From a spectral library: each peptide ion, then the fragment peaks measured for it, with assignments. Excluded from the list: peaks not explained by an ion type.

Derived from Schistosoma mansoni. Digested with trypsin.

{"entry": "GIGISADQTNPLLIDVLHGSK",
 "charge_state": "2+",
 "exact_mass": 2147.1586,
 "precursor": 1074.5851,
 "peak_list": [[171.11, 15, "b2"], [228.13, 34, "b3"], [234.15, 11, "y2"], [244.09, 4, "internal DQ"], [258.15, 6, "internal GIS"], [428.23, 29, "y4"], [541.31, 14, "y5"], [640.38, 18, "y6"], [755.40, 30, "y7"], [868.49, 28, "y8"], [981.57, 17, "y9"], [1094.66, 6, "y10"], [1191.71, 100, "y11"], [1305.74, 23, "y12"], [1406.79, 15, "y13"], [1517.81, 10, "y14-17"], [1649.88, 7, "y15"], [1720.91, 10, "y16"], [1790.92, 7, "y17-17"], [1807.93, 19, "y17"]]}
How sure: very strong, 99%

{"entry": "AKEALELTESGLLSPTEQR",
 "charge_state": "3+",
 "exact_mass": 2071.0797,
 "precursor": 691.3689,
 "peak_list": [[171.11, 3, "internal GL"], [175.12, 8, "y1"], [197.13, 4, "internal LT-18"], [200.14, 5, "b2"], [201.12, 4, "internal LS"], [215.14, 5, "internal LT"], [243.13, 4, "internal LE"], [258.14, 3, "internal KE"], [303.18, 15, "y2"], [315.66, 4, "y5^2"], [329.18, 3, "b3"], [432.22, 5, "y3"], [513.30, 5, "b5"], [533.27, 11, "y4"], [613.29, 6, "y5-17"], [630.32, 81, "y5"], [642.35, 6, "b6"], [700.33, 6, "y6-17"], [717.35, 100, "y6"], [755.43, 7, "b7"], [830.44, 61, "y7"], [856.47, 5, "b8"], [943.52, 4, "y8"], [1000.54, 14, "y9"], [1069.57, 4, "y10-18"], [1087.57, 13, "y10"], [1111.56, 9, "b11-18"], [1129.57, 24, "b11"], [1224.64, 5, "b12-18"], [1242.66, 20, "b12"]]}
How sure: very strong, 99%

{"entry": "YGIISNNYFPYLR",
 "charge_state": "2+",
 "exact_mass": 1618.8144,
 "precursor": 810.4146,
 "peak_list": [[120.08, 3, "imm. F"], [136.08, 11, "imm. Y"], [143.12, 2, "internal GI-28"], [171.11, 2, "internal GI"], [175.12, 11, "y1"], [193.10, 2, "a2"], [199.18, 7, "internal II-28"], [201.12, 3, "internal IS"], [221.09, 17, "b2"], [227.18, 3, "internal II"], [233.13, 2, "internal PY-28"], [261.12, 3, "internal PY"], [288.20, 3, "y2"], [306.18, 2, "a3"], [334.18, 21, "b3"], [374.21, 3, "internal PYL"], [392.16, 2, "internal NNY"], [451.27, 2, "y3"], [479.19, 3, "internal SNNY"], [531.29, 10, "y4-17"], [548.32, 41, "y4"], [678.36, 3, "y5-17"], [695.39, 26, "y5"], [858.45, 22, "y6"], [955.46, 3, "y7-17"], [972.49, 19, "y7"], [1069.51, 4, "y8-17"], [1086.54, 24, "y8"], [1156.55, 8, "y9-17"], [1173.57, 100, "y9"], [1269.62, 5, "y10-17"], [1286.65, 35, "y10"], [1456.75, 2, "y12"]]}
How sure: very strong, 99%